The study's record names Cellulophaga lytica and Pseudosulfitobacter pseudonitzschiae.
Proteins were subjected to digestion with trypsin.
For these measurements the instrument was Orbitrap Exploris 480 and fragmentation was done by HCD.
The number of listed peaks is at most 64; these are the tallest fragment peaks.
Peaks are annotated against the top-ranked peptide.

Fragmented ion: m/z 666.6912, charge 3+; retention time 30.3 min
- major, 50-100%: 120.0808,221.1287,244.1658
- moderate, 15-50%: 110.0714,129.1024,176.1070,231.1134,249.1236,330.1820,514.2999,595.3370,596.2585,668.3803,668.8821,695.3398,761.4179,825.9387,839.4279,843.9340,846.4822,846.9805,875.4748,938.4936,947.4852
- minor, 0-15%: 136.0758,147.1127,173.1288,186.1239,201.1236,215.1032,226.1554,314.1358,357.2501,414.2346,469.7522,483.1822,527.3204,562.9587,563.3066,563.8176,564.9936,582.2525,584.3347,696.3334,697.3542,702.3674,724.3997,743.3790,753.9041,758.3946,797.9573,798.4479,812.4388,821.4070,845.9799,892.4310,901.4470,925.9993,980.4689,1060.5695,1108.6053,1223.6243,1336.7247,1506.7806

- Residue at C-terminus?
  K, that is, lysine.

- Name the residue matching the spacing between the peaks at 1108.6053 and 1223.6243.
  Observed 115.0190, residue mass 115.0269, matched to aspartate (D).

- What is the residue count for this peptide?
  Residues: 18.

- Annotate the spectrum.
  147.1127 -> y1 +K | 244.1658 -> y2 +P | 357.2501 -> y3 +I | 724.3997 -> y6 +ETH | 839.4279 -> y7 +D | 938.4936 -> y8 +V | 469.7522 -> y8²⁺ | 1108.6053 -> y10 +GI | 1223.6243 -> y11 +D | 1336.7247 -> y12 +L | 761.4179 -> y14²⁺ +GK | 825.9387 -> y15²⁺ +E | 875.4748 -> y16²⁺ +V | 925.9993 -> y17²⁺ +T | 249.1236 -> b2 +FT | 947.4852 -> b9 | 1060.5695 -> b10 +I | 821.4070 -> b15²⁺ | 129.1024 -> y1-H2O | 226.1554 -> y2-H2O | 231.1134 -> b2-H2O | 330.1820 -> b3-H2O | 221.1287 -> a2 | 173.1288 -> internal TV-CO | 186.1239 -> internal GK | 201.1236 -> internal TV | 215.1032 -> internal VD | 414.2346 -> internal VEGK | 483.1822 -> internal DETH | 110.0714 -> H immonium | 120.0808 -> F immonium

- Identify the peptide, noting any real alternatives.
  FTVEGKLDGIVDETHIPK
Match probability: 0.99
Lower-ranked matches: none

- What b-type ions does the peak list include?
  b2, b9, b10 and b15.

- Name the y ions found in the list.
  y1, y2, y3, y6, y7, y8, y10, y11, y12, y14, y15, y16 and y17.

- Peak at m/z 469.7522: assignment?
  The signal at m/z 469.7522 corresponds to y8²⁺, namely the last 8 residues (VDETHIPK), charge 2+.

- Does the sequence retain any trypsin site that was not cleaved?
  Total missed: 1 (after K6).